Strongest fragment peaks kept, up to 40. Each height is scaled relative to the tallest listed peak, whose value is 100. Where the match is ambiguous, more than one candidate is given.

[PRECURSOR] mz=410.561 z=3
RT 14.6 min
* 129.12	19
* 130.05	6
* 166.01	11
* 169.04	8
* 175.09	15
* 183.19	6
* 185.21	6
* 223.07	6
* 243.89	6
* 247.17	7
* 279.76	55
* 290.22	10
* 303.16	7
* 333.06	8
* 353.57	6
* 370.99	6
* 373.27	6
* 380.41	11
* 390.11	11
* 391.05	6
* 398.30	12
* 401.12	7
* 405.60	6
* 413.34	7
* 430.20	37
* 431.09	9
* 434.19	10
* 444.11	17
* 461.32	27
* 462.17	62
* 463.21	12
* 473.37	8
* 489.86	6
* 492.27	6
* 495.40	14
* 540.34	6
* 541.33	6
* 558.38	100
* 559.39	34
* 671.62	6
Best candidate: VM[+15.9949]GTGPIPASRK - 0.99
Formula: C52H92N16O16S
Calculated monoisotopic mass: 1228.6598 Da
Matched intensity: 64%
Bonds covered: 8 of 11
Neutral mass: 1228.661 Da
Residues the ladder does not order: V1-M2, G3-T4, R11-K12
Annotation: 558.38: y5; 462.17: b5; 279.76: y5^2 or b6^2; 559.39: y5 iso1; 461.32: y4; 129.12: y1-H2O; 444.11: b5-H2O or y4-NH3; 463.21: b5 iso1; 390.11: y3; 434.19: a5; 303.16: y2; 413.34: y8^2; 247.17: b2; 373.27: y3-NH3; 540.34: y5-H2O; 671.62: y6; 492.27: y10^2

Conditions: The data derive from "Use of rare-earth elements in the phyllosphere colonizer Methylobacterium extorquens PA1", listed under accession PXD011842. organism=Methylorubrum extorquens PA1. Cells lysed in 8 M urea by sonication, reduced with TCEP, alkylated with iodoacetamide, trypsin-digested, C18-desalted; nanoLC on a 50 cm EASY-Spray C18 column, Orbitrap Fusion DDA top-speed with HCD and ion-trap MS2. Recorded for this sample: strain: PA1; material: bacterial cells; setting: in planta (Arabidopsis thaliana phyllosphere). Digestion was done with trypsin. Which instrument and fragmentation? Orbitrap Fusion and HCD. Fragments were measured at unit resolution, so match them within 0.5 m/z.